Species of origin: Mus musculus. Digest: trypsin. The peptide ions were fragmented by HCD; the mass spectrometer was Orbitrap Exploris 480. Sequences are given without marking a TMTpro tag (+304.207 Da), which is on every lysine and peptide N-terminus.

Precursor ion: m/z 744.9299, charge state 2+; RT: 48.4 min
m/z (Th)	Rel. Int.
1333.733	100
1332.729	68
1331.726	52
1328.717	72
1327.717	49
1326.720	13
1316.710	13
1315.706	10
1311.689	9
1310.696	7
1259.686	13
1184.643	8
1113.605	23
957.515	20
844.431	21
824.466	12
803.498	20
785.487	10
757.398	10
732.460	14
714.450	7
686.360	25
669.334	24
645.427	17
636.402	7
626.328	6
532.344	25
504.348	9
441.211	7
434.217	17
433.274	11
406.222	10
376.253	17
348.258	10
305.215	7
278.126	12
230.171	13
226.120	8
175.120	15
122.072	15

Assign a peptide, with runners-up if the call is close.
  AGVISAPQSQAR	firm

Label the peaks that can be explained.
y1	175.120
intact tag	305.215
a1	348.258
b1	376.253
b2	433.274
int(PQSQ)	441.211
a3	504.348
b3	532.344
b4	645.427
y6-NH3	669.334
y6	686.360
b5-H2O	714.450
b5	732.460
y7	757.398
b6-H2O	785.487
b6	803.498
y8	844.431
y9	957.515
y11	1113.605